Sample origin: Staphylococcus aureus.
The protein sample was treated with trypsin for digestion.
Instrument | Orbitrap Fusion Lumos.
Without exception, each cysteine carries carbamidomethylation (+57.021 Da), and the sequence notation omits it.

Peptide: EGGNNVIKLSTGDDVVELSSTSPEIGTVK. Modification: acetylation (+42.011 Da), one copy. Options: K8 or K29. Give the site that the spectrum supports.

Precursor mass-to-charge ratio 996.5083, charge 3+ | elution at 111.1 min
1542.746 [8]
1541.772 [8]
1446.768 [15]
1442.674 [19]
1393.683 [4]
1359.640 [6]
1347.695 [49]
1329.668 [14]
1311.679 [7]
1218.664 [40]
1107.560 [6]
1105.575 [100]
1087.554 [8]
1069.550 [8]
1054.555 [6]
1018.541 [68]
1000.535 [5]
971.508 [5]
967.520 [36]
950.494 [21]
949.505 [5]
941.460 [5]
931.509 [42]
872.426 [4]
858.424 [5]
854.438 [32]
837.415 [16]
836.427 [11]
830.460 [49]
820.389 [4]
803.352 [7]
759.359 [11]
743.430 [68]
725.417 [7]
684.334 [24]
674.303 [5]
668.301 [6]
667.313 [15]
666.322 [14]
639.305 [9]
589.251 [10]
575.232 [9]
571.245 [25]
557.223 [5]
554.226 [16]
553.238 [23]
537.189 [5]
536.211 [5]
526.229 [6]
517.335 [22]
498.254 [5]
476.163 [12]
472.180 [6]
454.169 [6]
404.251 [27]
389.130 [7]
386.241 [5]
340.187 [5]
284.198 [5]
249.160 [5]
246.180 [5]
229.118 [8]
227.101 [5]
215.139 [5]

The site is K8, and the peptide is written EGGNNVIK[Acetyl]LSTGDDVVELSSTSPEIGTVK. When tested against y7 at 743.430, y10 at 1018.541 and y11 at 1105.575, the placement at K8 holds and the placement at K29 does not.

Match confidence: strong
Matched peaks: 246.180 y2, 404.251 y4, 517.335 y5, 743.430 y7, 830.460 y8, 931.509 y9, 1018.541 y10, 1105.575 y11, 1218.664 y12, 1347.695 y13, 1446.768 y14, 472.180 b5, 571.245 b6, 684.334 b7, 854.438 b8, 967.520 b9, 1054.555 b10, 1442.674 b14, 386.241 y4-H2O, 725.417 y7-H2O, 1000.535 y10-H2O, 1087.554 y11-H2O, 454.169 b5-H2O, 553.238 b6-H2O, 554.226 b6-NH3, 666.322 b7-H2O, 667.313 b7-NH3, 836.427 b8-H2O, 837.415 b8-NH3, 949.505 b9-H2O, 950.494 b9-NH3, 227.101 PE internal, 229.118 VE internal, 284.198 IK[Acetyl] internal, 340.187 PEI internal, 389.130 TGDD internal, 498.254 PEIGT internal